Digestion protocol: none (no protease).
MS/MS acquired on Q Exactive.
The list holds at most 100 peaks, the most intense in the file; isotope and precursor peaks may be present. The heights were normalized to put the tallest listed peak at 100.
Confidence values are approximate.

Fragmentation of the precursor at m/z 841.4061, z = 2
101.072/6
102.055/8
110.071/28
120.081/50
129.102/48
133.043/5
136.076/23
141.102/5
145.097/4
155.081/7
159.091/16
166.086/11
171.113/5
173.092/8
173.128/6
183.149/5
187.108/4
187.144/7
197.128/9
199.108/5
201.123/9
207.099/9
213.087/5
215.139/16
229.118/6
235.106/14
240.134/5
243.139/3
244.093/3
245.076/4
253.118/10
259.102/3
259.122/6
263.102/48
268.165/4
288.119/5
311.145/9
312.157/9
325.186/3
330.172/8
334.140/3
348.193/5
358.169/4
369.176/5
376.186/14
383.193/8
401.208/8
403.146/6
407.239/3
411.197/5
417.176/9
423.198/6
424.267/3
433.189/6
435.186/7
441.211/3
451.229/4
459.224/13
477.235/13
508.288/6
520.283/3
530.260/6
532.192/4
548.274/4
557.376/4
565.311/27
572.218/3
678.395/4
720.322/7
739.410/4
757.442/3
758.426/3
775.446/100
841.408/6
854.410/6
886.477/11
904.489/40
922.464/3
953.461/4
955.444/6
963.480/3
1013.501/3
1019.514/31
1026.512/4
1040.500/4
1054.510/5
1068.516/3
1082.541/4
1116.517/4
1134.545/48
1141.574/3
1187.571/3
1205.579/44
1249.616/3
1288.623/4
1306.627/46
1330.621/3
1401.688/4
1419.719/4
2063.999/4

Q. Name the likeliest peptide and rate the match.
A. FDITADDEPLGRVSF
Confidence in the match: firm, 99%

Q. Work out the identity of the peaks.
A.
- y7, 775.45
- imm F, 120.08
- b2, 263.10
- y10, 1134.55
- y12, 1306.63
- y11, 1205.58
- y8, 904.49
- y9, 1019.51
- y5, 565.31
- internal IT, 215.14
- a2, 235.11
- b3, 376.19
- b4, 477.24
- b4-H2O, 459.22
- y8-H2O, 886.48
- y1, 166.09
- y2, 253.12
- internal DI-CO, 201.12
- internal IT-H2O, 197.13
- internal TA, 173.09
- imm E, 102.06
- internal TA-H2O, 155.08
- internal IT-CO, 187.14
- internal DI, 229.12
- y4, 508.29
- internal TADD, 403.15
- b5-H2O, 530.26
- precursor²⁺, 841.41
- internal LG, 171.11
- internal TAD, 288.12
- a3, 348.19
- internal PLG, 268.17
- internal TA-CO, 145.10
- y12-H2O, 1288.62
- y13-H2O, 1401.69
- y6, 678.40
- y13, 1419.72
- b5, 548.27
- internal VS, 187.11
- internal DE, 245.08
- y7-H2O, 757.44
- b12, 1330.62
- internal PLGR, 424.27
- y11-H2O, 1187.57
- y7-NH3, 758.43

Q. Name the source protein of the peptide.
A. Peptidyl-prolyl cis-trans isomerase A (Ppia, P17742), residues 8 to 22.

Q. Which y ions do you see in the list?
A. y1, y2, y4, y5, y6, y7, y8, y9, y10, y11, y12 and y13.